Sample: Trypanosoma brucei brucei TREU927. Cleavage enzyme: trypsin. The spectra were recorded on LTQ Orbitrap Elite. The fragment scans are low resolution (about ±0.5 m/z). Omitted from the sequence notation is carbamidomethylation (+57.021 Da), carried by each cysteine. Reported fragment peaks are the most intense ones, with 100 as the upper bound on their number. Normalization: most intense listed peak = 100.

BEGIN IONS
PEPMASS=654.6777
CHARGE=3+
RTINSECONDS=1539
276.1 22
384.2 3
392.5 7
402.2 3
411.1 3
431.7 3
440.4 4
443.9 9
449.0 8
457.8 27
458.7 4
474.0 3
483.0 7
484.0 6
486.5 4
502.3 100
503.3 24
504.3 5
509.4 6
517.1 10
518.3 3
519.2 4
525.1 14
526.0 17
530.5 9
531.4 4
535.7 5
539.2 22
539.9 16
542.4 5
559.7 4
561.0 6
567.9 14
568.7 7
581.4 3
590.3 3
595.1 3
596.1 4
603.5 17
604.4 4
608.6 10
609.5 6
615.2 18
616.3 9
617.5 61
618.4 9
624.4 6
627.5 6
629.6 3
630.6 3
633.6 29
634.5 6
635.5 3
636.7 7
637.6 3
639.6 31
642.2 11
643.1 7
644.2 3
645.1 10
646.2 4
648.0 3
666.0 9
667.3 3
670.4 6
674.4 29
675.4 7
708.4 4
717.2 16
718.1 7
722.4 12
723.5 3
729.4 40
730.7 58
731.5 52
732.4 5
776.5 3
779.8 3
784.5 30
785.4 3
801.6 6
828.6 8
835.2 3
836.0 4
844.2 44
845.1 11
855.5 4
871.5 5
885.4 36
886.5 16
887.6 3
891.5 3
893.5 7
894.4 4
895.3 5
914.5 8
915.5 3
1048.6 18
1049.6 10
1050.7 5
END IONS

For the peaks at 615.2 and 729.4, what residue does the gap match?
The observed gap, 114.2, agrees with the residue mass of asparagine (N), 114.0.

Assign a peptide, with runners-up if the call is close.
KRQEQMLYGVNIPETR - 0.99

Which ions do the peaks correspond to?
276.1 y2 +TR | 502.3 y4 +PE | 615.2 y5 +I | 729.4 y6 +N | 885.4 y8 +GV | 1048.6 y9 +Y | 542.4 b4 | 670.4 b5 +Q | 914.5 b7 +ML | 457.8 b7²⁺ | 539.2 b8²⁺ +Y | 567.9 b9²⁺ +G | 617.5 b10²⁺ +V | 674.4 b11²⁺ +N | 730.7 b12²⁺ +I | 844.2 b14²⁺ +PE | 530.5 b8-H2O²⁺ | 525.1 y9²⁺ or b4-NH3 | 503.3 y4 M+1 | 616.3 y5 M+1 | 886.5 y8 M+1 | 915.5 b7 M+1 | 1049.6 y9 M+1

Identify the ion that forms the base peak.
The ion at m/z 502.3 is y4, corresponding to the last 4 residues (PETR), charge 1+.

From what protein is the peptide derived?
Uncharacterized protein (TB927.1.1200, Q4GZ99), residues 113 to 128.

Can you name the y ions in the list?
y2, y4, y5, y6, y8 and y9.